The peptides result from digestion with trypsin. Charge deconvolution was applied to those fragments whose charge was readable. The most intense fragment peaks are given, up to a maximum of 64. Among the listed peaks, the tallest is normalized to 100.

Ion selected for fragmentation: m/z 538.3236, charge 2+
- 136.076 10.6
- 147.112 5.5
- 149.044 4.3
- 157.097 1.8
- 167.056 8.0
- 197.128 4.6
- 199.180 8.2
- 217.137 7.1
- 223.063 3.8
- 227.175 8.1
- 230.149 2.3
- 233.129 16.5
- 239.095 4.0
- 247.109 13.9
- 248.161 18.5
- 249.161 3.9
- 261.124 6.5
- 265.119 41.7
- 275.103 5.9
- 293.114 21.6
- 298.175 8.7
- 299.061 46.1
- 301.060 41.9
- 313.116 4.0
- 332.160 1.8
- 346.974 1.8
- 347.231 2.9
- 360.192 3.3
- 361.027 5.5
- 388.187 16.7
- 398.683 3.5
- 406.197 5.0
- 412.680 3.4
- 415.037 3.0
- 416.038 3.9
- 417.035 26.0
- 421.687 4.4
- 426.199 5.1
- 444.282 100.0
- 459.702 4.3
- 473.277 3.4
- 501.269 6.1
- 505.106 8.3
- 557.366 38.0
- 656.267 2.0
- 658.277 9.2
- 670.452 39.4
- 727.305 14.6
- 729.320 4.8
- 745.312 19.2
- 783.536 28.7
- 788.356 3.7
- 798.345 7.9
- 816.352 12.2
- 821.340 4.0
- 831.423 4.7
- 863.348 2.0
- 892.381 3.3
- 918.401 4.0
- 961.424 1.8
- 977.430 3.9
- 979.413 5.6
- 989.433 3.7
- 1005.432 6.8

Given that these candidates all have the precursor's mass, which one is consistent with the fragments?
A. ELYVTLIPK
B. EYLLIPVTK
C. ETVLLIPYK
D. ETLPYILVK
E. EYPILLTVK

Answer: B, EYLLIPVTK. The number of matched b and y ions is 3 for A, 9 for B, 1 for C, 1 for D and 4 for E.

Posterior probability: 99%
Identified fragments: 444.282 y4; 265.119 a2; 670.452 y6; 557.366 y5; 783.536 y7; 293.114 b2; 248.161 y2; 388.187 b3-H2O; 136.076 imm(Y); 298.175 int PVT; 199.180 int LL-CO; 227.175 int LL; 501.269 b4-H2O; 275.103 b2-H2O; 147.112 y1; 406.197 b3; 197.128 int PV; 347.231 y3; 230.149 y2-H2O